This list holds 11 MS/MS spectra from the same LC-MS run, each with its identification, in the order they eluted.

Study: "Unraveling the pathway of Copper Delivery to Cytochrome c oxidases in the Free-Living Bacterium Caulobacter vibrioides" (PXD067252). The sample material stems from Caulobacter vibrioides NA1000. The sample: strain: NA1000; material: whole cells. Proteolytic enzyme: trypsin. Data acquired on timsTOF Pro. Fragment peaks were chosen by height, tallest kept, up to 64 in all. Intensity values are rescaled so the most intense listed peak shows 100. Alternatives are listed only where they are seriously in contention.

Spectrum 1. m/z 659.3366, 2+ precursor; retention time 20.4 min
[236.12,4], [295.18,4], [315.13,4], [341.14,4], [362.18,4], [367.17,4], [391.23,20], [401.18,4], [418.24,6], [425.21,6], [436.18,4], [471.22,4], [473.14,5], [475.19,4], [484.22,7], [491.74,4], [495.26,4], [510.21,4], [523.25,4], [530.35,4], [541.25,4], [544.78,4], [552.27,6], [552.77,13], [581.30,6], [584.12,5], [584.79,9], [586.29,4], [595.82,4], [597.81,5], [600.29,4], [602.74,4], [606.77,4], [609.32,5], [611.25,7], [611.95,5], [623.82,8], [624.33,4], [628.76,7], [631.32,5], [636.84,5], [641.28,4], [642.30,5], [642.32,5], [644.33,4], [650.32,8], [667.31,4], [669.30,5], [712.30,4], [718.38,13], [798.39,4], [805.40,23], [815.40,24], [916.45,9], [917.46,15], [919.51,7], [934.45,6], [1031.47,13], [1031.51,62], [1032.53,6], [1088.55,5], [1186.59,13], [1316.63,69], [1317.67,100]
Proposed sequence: ASKPESPTEPFK
Match probability: 99%
PTMs: none
Explained intensity: 26%
Observed mass: 1316.659 Da
Annotated peaks: y3 (391.23) | b5-H2O (495.26) | b11++ (586.29) | b6 (600.29) | y11++ (623.82) | p-H2O++ (650.32) | y6 (718.38) | b8 (798.39) | y7 (805.40) | y8-H2O (916.45) | y8 (934.45) | y9 (1031.51)

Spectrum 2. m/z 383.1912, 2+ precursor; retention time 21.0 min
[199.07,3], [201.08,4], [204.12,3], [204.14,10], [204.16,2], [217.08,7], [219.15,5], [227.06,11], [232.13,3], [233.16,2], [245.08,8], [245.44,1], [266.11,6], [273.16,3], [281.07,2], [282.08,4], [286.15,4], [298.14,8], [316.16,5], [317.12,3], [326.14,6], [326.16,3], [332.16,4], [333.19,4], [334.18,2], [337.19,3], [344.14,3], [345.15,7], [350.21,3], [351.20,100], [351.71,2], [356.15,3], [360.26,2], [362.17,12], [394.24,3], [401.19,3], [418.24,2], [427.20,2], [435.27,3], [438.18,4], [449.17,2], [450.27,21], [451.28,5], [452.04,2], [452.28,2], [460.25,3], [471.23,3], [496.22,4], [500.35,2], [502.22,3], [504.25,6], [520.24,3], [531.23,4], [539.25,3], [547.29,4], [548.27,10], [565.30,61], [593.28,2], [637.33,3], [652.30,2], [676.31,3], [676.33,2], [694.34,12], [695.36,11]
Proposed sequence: AEDVFGK
Match probability: 99%
PTMs: none
Explained intensity: 60%
Observed mass: 764.368 Da
Annotated peaks: y2 (204.14) | int(ED-CO) (217.08) | int(ED) (245.08) | int(EDV-H2O) (326.14) | y3-H2O (333.19) | y3-NH3 (334.18) | int(EDV) (344.14) | y3 (351.20) | int(DVF) (362.17) | y4 (450.27) | y5-H2O (547.29) | y5-NH3 (548.27) | y5 (565.30) | y6-H2O (676.33) | y6 (694.34)

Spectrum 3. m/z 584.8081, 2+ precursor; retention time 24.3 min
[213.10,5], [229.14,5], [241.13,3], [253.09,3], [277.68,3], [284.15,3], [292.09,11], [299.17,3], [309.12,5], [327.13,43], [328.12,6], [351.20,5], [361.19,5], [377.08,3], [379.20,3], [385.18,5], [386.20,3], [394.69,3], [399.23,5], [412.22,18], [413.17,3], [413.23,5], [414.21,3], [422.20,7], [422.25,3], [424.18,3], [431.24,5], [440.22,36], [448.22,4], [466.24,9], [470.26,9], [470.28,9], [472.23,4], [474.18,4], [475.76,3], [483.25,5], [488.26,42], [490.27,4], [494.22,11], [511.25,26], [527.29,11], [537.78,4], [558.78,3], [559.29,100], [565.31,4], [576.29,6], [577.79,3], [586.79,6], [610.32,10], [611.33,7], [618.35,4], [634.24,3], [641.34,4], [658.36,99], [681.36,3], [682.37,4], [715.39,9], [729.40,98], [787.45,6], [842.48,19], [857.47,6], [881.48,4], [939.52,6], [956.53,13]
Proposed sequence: DPNLAVAGGGAAR
Match probability: 99%
PTMs: none
Explained intensity: 76%
Observed mass: 1167.602 Da
Annotated peaks: int(NLA) (299.17) | b3-H2O (309.12) | b3 (327.13) | a4 (412.22) | y10-NH3++ (413.23) | y5-NH3 (414.21) | b4-H2O (422.20) | y5 (431.24) | b4 (440.22) | y11-NH3++ (470.26) | a5 (483.25) | y6 (488.26) | b5-NH3 (494.22) | b5 (511.25) | y12++ (527.29) | y7 (559.29) | p-NH3++ (576.29) | b6 (610.32) | y8-NH3 (641.34) | y8 (658.36) | b7 (681.36) | y9 (729.40) | y10 (842.48) | y11-NH3 (939.52) | y11 (956.53)

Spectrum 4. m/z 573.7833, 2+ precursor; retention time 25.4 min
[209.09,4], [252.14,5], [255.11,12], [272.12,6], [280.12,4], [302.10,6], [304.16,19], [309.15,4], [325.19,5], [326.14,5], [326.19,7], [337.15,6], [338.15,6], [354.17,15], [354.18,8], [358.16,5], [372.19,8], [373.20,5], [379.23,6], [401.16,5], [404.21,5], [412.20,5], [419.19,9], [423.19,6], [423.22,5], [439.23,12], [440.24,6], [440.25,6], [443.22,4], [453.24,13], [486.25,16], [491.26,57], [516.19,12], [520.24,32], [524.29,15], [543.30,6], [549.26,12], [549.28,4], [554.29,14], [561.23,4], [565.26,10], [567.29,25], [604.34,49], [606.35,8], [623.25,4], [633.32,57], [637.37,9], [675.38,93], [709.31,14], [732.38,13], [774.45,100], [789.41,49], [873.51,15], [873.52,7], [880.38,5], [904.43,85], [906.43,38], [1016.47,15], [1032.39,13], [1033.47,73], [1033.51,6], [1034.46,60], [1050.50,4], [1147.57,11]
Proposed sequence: IEDGVLTDER
Match probability: 99%
PTMs: none
Explained intensity: 33%
Observed mass: 1145.552 Da
Annotated peaks: int(DGV) (272.12) | int(EDG) (302.10) | y2 (304.16) | b3 (358.16) | int(EDGV) (401.16) | y3 (419.19) | y4 (520.24) | y5 (633.32) | y6 (732.38) | y7 (789.41) | y8 (904.43) | y9-NH3 (1016.47) | y9 (1033.47)
Probable second peptide in the scan: GGGTVVAIGASTR, 2+, precursor 573.32. Ions: b5 (372.19) | y5 (491.26) | y6 (604.34) | y7 (675.38) | y8 (774.45) | y9 (873.51)

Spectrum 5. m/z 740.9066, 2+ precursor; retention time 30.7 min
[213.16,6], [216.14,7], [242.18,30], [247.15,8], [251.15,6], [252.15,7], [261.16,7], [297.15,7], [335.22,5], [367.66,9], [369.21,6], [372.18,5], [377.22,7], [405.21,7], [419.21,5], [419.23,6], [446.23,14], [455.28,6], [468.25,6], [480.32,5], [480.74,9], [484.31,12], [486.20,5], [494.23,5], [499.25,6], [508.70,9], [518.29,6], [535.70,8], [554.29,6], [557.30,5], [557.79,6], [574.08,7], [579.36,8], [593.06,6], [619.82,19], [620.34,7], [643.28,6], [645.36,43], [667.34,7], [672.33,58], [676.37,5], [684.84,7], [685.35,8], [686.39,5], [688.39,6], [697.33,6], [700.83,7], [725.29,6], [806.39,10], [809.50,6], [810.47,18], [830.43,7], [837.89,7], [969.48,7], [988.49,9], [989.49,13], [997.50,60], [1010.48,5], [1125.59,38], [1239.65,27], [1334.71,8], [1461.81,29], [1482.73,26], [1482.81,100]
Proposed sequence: EILKPLDPEAEAR
Match probability: 90%
PTMs: none
Explained intensity: 24%
Observed mass: 1479.799 Da
Annotated peaks: y4 (446.23) | b4 (484.31) | y9++ (499.25) | b9++ (518.29) | y10-H2O++ (554.29) | y6 (672.33) | y9 (997.50) | y10 (1125.59)

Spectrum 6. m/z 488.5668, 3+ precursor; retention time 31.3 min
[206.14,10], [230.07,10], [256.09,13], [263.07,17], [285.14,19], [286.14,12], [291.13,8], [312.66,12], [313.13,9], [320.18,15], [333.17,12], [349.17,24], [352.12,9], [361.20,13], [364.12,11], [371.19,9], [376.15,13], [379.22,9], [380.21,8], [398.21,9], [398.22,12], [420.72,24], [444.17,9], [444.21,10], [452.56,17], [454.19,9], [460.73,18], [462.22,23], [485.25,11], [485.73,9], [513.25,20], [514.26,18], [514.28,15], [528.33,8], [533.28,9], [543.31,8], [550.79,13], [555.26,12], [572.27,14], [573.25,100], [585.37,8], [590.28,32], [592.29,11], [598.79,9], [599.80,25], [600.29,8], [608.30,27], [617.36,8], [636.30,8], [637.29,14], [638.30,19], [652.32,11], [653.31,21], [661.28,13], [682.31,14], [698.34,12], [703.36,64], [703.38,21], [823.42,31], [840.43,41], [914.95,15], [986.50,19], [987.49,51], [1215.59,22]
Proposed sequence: TM[Oxidation]DLFHIQEEGK
Match probability: 99%
PTMs: oxidation on M2
Explained intensity: 49%
Observed mass: 1462.679 Da
Annotated peaks: int(M[Oxidation]D) (263.07) | y3 (333.17) | b3 (364.12) | int(IQE) (371.19) | int(M[Oxidation]DL) (376.15) | int(LFH) (398.22) | y7++ (420.72) | int(QEEG) (444.17) | y4-H2O (444.21) | y4 (462.22) | y8-H2O++ (485.25) | y8-NH3++ (485.73) | int(DLFH) (513.25) | y9++ (550.79) | y5-H2O (572.27) | y5-NH3 (573.25) | y5 (590.28) | y10++ (608.30) | y6 (703.36) | y7 (840.43) | y8 (987.49) | y10 (1215.59)

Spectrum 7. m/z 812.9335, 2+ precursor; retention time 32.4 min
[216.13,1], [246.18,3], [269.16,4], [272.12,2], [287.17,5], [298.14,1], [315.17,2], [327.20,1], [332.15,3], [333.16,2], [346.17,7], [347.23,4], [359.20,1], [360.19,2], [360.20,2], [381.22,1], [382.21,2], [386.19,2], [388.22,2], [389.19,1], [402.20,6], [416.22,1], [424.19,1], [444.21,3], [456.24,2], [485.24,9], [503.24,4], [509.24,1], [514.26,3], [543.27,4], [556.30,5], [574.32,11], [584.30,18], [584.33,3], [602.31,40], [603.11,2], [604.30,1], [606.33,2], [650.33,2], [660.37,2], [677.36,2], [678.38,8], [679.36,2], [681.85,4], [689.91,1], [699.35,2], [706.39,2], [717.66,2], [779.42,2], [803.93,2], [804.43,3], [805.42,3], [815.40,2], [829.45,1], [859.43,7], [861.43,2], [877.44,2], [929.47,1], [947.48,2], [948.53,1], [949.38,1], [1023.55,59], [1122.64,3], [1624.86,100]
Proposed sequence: SKADTVPFTPYATVK
Match probability: 99%
PTMs: none
Explained intensity: 78%
Observed mass: 1623.852 Da
Annotated peaks: b2 (216.13) | y2 (246.18) | b3-H2O (269.16) | b3 (287.17) | int(KAD) (315.17) | int(PFT) (346.17) | y3 (347.23) | b4 (402.20) | int(KADT) (416.22) | b5-H2O (485.24) | b5 (503.24) | int(FTPY) (509.24) | a6 (574.32) | b6-H2O (584.30) | b6 (602.31) | b11++ (604.30) | y6-H2O (660.37) | y6 (678.38) | y7 (779.42) | p-H2O++ (803.93) | p-H2O++ isotope (804.43) | b9-H2O (929.47) | b9 (947.48) | y9 (1023.55) | p (1624.86)

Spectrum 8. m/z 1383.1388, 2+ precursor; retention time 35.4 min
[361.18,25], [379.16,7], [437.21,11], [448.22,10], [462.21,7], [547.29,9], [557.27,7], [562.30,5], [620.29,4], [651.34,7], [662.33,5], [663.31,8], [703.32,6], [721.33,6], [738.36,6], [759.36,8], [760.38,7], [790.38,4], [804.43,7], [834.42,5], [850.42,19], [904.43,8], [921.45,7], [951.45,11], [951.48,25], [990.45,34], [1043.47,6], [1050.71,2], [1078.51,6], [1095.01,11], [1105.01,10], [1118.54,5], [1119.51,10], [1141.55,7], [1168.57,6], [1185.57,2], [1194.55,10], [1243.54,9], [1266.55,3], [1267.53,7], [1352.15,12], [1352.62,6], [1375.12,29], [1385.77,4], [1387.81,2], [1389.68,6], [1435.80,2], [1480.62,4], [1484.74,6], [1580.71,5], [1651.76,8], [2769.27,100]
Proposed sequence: YTNTVTGLTYATDVM[Oxidation]GASGSPDVSADR
Match probability: 90%
PTMs: oxidation on M15
Explained intensity: 30%
Observed mass: 2764.263 Da
Annotated peaks: y3 (361.18) | b3 (379.16) | y4 (448.22) | y5 (547.29) | b6-H2O (662.33) | y7 (759.36) | b8 (850.42) | b9 (951.48) | y10 (990.45) | y21++ (1043.47) | b11-NH3 (1168.57) | b11 (1185.57) | y16 (1580.71)

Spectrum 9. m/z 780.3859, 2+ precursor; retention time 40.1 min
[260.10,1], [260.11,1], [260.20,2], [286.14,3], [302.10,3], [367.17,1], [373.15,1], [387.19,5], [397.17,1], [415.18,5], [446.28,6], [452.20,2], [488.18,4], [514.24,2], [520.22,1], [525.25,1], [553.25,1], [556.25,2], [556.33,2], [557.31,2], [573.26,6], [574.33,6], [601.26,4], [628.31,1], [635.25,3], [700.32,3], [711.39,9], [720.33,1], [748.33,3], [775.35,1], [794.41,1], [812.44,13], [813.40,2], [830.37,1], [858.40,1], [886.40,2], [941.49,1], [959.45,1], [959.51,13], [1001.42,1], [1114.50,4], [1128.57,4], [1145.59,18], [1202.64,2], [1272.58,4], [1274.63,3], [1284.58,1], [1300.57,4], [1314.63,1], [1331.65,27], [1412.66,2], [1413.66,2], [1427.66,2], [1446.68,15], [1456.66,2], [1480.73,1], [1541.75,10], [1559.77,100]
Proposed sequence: IDGEWFTHQWLK
Match probability: 99%
PTMs: none
Explained intensity: 87%
Observed mass: 1558.757 Da
Annotated peaks: y2 (260.20) | b3 (286.14) | int(DGE) (302.10) | int(THQ) (367.17) | int(GEW) (373.15) | a4 (387.19) | b4-H2O (397.17) | b4 (415.18) | y3 (446.28) | int(HQW) (452.20) | int(DGEW) (488.18) | int(FTHQ) (514.24) | int(GEWF) (520.22) | int(THQW) (553.25) | y4-H2O (556.33) | y4-NH3 (557.31) | a5 (573.26) | y4 (574.33) | b5 (601.26) | y5 (711.39) | a6 (720.33) | b6 (748.33) | y6 (812.44) | y7-H2O (941.49) | y7 (959.51) | b9 (1114.50) | y8-NH3 (1128.57) | y8 (1145.59) | a10 (1272.58) | y9 (1274.63) | b10 (1300.57) | y10-NH3 (1314.63) | y10 (1331.65) | b11 (1413.66) | y11 (1446.68) | p (1559.77)

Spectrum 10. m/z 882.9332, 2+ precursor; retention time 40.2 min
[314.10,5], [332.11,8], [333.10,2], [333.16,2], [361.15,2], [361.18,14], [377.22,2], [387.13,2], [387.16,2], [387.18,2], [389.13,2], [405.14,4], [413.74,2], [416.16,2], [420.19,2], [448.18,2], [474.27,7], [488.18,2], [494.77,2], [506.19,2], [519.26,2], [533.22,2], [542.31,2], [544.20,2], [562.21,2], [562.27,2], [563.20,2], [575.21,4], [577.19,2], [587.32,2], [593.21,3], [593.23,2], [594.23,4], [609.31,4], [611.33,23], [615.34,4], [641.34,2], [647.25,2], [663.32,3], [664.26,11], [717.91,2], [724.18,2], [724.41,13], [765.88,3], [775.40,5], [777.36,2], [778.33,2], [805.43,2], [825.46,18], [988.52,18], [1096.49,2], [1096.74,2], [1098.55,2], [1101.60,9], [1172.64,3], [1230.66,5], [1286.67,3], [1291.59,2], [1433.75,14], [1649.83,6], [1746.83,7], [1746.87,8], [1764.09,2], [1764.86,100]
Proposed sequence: DTDFGGALYTLHLGER
Match probability: 99%
PTMs: none
Explained intensity: 72%
Observed mass: 1763.852 Da
Annotated peaks: b3-H2O (314.10) | b3 (332.11) | y3 (361.18) | y4 (474.27) | y8++ (494.77) | b6-H2O (575.21) | b6 (593.23) | y5 (611.33) | y11++ (615.34) | b7 (664.26) | y6 (724.41) | y14-H2O++ (765.88) | y7 (825.46) | y8 (988.52) | y9 (1101.60) | y10 (1172.64) | y12 (1286.67) | b12 (1291.59) | y13 (1433.75) | y15 (1649.83) | p (1764.86)

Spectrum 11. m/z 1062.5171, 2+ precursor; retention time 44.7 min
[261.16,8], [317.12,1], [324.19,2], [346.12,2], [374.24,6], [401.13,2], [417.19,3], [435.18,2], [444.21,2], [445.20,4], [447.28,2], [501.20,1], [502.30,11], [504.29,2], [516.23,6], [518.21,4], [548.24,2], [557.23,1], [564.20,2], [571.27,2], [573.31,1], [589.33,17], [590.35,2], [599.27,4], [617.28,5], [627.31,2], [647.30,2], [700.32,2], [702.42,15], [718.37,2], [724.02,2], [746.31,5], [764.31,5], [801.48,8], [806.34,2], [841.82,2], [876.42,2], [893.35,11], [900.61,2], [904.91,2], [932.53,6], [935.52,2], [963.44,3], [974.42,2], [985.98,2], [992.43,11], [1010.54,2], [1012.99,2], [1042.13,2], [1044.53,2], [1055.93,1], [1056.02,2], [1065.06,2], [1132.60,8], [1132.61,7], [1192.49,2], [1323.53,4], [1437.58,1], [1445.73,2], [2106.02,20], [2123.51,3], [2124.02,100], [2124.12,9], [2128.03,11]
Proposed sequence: VTDEATM[Oxidation]EVAEMVLSGAINK
Match probability: 99%
PTMs: oxidation on M7
Explained intensity: 67%
Observed mass: 2123.020 Da
Annotated peaks: y2 (261.16) | y3 (374.24) | b4 (445.20) | y5 (502.30) | b5 (516.23) | y6 (589.33) | b6-H2O (599.27) | b6 (617.28) | y7 (702.42) | b7-H2O (746.31) | b7 (764.31) | y8 (801.48) | b8 (893.35) | y9 (932.53) | b9-H2O (974.42) | b9 (992.43) | y19++ (1012.99) | y10-NH3 (1044.53) | y11 (1132.60) | b11 (1192.49) | b12 (1323.53) | p (2124.02)